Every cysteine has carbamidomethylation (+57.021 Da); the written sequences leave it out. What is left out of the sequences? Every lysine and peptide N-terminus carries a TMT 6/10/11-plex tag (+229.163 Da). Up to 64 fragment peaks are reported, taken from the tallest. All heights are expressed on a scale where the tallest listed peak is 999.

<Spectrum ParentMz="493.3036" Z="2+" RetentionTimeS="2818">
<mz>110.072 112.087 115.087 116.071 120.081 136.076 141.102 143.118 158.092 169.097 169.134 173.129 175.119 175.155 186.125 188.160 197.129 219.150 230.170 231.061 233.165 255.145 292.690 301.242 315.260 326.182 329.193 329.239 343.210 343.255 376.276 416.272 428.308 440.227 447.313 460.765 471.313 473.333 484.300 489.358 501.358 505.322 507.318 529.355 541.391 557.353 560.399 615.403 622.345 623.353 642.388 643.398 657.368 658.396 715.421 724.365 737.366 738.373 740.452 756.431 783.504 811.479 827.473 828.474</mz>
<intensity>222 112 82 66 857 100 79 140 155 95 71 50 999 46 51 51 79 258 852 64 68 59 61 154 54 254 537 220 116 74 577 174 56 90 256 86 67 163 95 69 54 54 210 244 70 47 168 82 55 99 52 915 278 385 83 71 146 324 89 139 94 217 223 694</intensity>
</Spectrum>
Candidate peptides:
1. VSLNPAR, 99%
Chemical formula: C40[13C]4H77N12[15N]O12
Calculated monoisotopic mass: 984.5919 Da
Share of listed intensity explained: 39%
Bond coverage: 6 of 6
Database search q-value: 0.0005
Source protein: Coronin-7 (Coro7, Q9D2V7)
Residues: 383-389
Taxon: Mus musculus
Matched peaks: R-NH3 immonium (112.087), y1-NH3 (158.092), y1 (175.119), whole tag (230.170), a1 (301.242), y3-NH3 (326.182), b1 (329.239), y3 (343.210), b2 (416.272), y4-NH3 (440.227), prec-H2O++ (484.300), a3 (501.358), b3 (529.355), a4 (615.403), b4 (643.398), y6 (657.368), b5 (740.452)

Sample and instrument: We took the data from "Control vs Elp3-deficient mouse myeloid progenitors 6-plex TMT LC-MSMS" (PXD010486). The biological source of the sample is Mus musculus. Sample conditions: material: bone marrow myeloid progenitor cells (Lineage- Sca1- Kit+); genotypes mixed: control (Elp3 floxed) and Elp3-deficient (Elp3 floxed vav-iCre), 3 each. enzyme=trypsin. MS instrument: Q Exactive.